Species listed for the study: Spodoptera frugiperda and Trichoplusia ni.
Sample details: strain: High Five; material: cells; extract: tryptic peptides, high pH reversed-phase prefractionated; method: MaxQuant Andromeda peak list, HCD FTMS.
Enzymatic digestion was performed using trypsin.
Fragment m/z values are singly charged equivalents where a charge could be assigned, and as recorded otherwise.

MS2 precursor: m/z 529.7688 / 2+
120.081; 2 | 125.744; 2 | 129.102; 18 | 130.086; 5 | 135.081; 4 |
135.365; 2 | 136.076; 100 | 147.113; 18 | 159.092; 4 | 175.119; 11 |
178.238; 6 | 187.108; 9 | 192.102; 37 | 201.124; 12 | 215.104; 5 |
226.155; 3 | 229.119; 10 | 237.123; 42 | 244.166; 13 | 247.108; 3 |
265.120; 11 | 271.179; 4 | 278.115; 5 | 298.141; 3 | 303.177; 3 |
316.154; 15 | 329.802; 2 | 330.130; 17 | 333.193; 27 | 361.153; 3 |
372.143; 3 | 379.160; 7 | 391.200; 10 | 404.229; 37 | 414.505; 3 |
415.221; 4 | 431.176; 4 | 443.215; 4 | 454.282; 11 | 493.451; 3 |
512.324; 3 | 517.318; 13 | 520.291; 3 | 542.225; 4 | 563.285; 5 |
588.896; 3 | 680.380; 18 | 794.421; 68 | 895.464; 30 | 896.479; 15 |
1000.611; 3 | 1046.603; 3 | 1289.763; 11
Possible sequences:
- YTNYIAWK [0.99]
Modified residues: none; Theoretical neutral mass: 1057.5233 Da; Matched intensity: 64%; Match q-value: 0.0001
Fragment annotation: y1 +K = 147.113 | y2 +W = 333.193 | y3 +A = 404.229 | y4 +I = 517.318 | y5 +Y = 680.380 | y6 +N = 794.421 | y7 +T = 895.464 | b2 +YT = 265.120 | b3 +N = 379.160 | b4 +Y = 542.225 | y1-H2O = 129.102 | y1-NH3 = 130.086 | b2-H2O = 247.108 | b3-H2O = 361.153 | a2 = 237.123 | int NY = 278.115 | int NYI = 391.200 | imm(Y) = 136.076 | imm(W) = 159.092